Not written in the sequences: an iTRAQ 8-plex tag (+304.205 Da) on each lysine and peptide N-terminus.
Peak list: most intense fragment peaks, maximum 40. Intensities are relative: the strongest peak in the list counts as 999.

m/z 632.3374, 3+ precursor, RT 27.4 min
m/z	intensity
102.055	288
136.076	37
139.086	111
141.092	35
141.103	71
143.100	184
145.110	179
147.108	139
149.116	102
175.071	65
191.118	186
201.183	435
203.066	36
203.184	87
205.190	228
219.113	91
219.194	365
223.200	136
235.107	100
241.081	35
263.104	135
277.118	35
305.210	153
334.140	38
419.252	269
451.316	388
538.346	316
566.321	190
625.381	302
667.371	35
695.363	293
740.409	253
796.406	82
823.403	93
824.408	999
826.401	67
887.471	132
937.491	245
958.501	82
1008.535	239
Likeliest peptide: NFEEIAFDSSK
Probability correct: 0.99
Modified residues: only the fixed ones | Chemical formula: C71[13C]14H131N19[15N]2O27 | Calculated monoisotopic mass: 1893.9934 Da | Precursor error: -1.6 ppm | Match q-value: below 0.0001 | Taxon: Acanthochromis polyacanthus | Measured neutral mass: 1893.990 Da
Identified fragments: 102.055 [Imm-E], 175.071 [internal SS], 191.118 [internal AF-CO], 203.066 [internal DS], 219.113 [internal AF], 277.118 [internal FE], 305.210 [cleaved tag], 334.140 [internal AFD], 419.252 [b1+], 451.316 [y1+], 538.346 [y2+], 566.321 [b2+], 625.381 [y3+], 667.371 [a3+], 695.363 [b3+], 740.409 [y4+], 796.406 [a4+], 824.408 [b4+], 887.471 [y5+], 937.491 [b5+], 958.501 [y6+], 1008.535 [b6+]

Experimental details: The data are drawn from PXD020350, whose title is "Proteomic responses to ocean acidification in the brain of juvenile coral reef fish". The sample was obtained from Acanthochromis polyacanthus. Sample conditions: material: whole brain; time: juvenile, 5 weeks old; extract: protein, tryptic peptides, SCX fractionated; mixed channels: control and elevated CO2 (short-term, long-term, inter-generational) for sensitive and tolerant parental phenotypes. Protease used: trypsin. MS/MS acquired on Q Exactive HF.